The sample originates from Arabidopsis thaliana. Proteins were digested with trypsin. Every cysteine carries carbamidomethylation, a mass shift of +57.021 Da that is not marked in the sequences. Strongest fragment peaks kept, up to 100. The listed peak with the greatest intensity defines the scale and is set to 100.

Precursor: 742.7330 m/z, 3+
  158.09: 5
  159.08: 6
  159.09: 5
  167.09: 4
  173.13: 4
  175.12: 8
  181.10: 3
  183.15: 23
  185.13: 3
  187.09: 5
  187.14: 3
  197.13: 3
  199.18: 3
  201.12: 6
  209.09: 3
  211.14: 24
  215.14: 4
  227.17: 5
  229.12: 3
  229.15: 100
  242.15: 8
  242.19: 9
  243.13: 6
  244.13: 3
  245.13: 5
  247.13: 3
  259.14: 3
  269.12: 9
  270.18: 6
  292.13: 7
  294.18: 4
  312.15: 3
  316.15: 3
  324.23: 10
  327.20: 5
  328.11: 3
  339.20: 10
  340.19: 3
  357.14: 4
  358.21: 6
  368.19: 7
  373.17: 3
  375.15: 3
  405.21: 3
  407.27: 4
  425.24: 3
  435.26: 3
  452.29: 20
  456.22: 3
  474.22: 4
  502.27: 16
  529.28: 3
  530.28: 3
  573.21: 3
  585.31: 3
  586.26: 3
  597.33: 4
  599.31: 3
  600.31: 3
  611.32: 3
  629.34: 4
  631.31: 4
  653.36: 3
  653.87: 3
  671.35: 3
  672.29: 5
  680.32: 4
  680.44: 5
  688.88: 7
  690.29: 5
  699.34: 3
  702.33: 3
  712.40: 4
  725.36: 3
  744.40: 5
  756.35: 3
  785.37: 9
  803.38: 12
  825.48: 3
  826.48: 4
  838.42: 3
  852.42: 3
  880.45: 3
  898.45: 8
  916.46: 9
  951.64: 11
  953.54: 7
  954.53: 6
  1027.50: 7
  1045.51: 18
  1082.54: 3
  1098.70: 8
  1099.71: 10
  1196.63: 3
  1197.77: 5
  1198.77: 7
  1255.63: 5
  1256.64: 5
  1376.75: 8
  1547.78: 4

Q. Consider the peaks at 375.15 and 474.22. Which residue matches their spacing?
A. The spacing comes out at 99.07. That corresponds to valine (V), residue mass 99.07.

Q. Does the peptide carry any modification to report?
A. None to report.

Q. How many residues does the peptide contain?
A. Residue count: 20.

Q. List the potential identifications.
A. TGSEVSELLEPLYQPLLQPL [very high]

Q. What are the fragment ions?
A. b2 (159.08); y2-H2O (211.14); y2 (229.15); int. SEV (316.15); int. PLL (324.23); y3-H2O (339.20); y3-NH3 (340.19); b4-H2O (357.14); int. GSEV (373.17); b4 (375.15); y4-H2O (452.29); b5 (474.22); int. PLYQ (502.27); b7-H2O (672.29); y6 (680.44); b7 (690.29); int. PLYQPL (712.40); b8-H2O (785.37); b8 (803.38); b9-H2O (898.45); b9 (916.46); y8-NH3 (954.53); b10-H2O (1027.50); b10 (1045.51); b12 (1255.63); b12 13C (1256.64)

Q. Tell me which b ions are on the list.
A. b2, b4, b5, b7, b8, b9, b10 and b12.

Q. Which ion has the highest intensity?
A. The ion at m/z 229.15 is y2, corresponding to the last 2 residues (PL), charge 1+.

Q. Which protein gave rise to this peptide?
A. (thale cress) hypothetical protein (AT9943_LOCUS17649, A0A7G2F699), residues 1672 to 1691 (not unique: other genes encoding it, 5).